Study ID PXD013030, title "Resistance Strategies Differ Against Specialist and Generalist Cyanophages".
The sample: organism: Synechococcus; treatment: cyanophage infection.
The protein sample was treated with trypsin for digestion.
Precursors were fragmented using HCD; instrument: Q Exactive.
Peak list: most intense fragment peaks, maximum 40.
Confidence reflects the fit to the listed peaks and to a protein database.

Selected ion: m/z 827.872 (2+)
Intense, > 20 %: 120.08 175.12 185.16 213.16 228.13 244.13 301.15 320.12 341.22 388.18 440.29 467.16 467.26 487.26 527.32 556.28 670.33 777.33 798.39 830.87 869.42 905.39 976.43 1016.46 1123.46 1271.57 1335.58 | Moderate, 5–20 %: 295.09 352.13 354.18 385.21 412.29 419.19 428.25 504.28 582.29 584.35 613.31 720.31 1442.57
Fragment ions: {"175.12": "y1", "720.31": "y6", "777.33": "y7", "905.39": "y8", "976.43": "y9", "1123.46": "y10", "1442.57": "y13", "213.16": "b2", "385.21": "b4", "185.16": "a2", "320.12": "internal-DGF", "352.13": "internal-GFM(ox)", "467.16": "internal-DGFM(ox)", "120.08": "immonium F"}
Best candidate: VIDGFM(ox)AQGGC(cam)P(ox)NTR - very low